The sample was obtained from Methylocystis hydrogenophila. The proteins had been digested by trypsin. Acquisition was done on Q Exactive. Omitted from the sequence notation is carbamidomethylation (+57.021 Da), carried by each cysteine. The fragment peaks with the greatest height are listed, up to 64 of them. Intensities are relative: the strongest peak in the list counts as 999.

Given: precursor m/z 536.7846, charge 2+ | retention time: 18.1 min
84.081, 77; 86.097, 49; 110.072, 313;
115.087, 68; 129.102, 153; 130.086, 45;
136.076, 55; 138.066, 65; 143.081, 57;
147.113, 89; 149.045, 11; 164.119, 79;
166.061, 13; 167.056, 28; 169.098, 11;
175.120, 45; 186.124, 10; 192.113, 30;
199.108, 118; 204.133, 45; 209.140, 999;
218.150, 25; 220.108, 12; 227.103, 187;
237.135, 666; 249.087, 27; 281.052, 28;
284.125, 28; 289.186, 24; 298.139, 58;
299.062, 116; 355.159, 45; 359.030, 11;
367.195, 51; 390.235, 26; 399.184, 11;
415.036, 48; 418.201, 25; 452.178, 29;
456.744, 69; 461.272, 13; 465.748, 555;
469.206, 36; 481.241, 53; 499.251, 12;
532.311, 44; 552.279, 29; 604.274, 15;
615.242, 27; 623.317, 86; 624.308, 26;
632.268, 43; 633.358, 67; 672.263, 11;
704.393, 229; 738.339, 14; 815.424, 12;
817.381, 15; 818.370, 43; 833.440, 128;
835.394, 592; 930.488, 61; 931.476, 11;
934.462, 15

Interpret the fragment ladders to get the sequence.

The neutral mass of the precursor (m/z 536.7846, 2+) is 1071.555 Da.

y ions read from the C-terminal end; the starting point is water plus a proton (19.018):
y1 147.113: +128.095 = K
y2 218.150: +71.037 = A
y3 289.186: +71.036 = A
y4 390.235: +101.049 = T
y5 461.272: +71.037 = A
y6 532.311: +71.039 = A
y7 633.358: +101.047 = T
y8 704.393: +71.035 = A
y9 833.440: +129.047 = E
y10 930.488: +97.048 = P
End of the y ladder to MH+: 142.07 = tentatively A + A

Result: [142.07 Da]PEATAATAAK, incomplete where a mass is shown.

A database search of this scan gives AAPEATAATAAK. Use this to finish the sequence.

142.07: AA, 142.074 by calculation
Calculated mass 1071.556 Da; observed 1071.555 Da.

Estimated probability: 99%
Peak identities: 84.081 -> immonium K-NH3 | 115.087 -> a2 | 129.102 -> y1-H2O | 130.086 -> y1-NH3 | 143.081 -> b2 | 147.113 -> y1 | 218.150 -> y2 | 289.186 -> y3 | 298.139 -> int(APE) | 390.235 -> y4 | 456.744 -> y10-H2O²⁺ | 461.272 -> y5 | 465.748 -> y10²⁺ | 532.311 -> y6 | 633.358 -> y7 | 704.393 -> y8 | 815.424 -> y9-H2O | 833.440 -> y9 | 930.488 -> y10